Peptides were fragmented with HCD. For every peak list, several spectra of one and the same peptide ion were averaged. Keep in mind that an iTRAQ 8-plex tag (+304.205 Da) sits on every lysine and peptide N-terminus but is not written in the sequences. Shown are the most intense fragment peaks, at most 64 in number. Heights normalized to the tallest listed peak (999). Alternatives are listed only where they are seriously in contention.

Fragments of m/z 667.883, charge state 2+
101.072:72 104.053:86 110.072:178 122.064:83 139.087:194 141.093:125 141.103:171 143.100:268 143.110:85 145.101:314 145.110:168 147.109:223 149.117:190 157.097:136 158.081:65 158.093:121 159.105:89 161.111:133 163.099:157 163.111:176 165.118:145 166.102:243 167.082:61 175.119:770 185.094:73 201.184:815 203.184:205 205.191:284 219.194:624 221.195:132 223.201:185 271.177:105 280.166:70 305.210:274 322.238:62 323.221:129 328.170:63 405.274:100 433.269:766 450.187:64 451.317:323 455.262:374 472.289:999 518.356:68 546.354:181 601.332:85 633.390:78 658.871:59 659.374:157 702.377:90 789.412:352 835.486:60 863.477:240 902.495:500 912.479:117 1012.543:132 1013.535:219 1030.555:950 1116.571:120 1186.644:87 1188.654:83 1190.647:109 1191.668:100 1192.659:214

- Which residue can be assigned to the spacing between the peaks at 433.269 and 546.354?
  A gap of 113.085 fits leucine or isoleucine (L/I), residue mass 113.084.

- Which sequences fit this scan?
  QLSTEPSLR
ID confidence: 99%

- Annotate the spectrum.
  101.072: imm(Q); 157.097: int PS-28; 158.093: y1-17; 167.082: int PS-18; 175.119: y1; 185.094: int PS; 271.177: y2-17; 305.210: cleaved tag; 405.274: a1; 433.269: b1; 455.262: y4-17; 472.289: y4; 518.356: a2; 546.354: b2; 601.332: y5; 633.390: b3; 658.871: prec-18^2+; 659.374: prec-17^2+; 702.377: y6; 789.412: y7; 835.486: a5; 863.477: b5; 902.495: y8

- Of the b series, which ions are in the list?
  b1, b2, b3 and b5.

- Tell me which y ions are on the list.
  y1, y4, y5, y6, y7 and y8.

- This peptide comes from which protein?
  Uncharacterized protein YgiM (ygiM, P0ADT8), residues 84 to 92.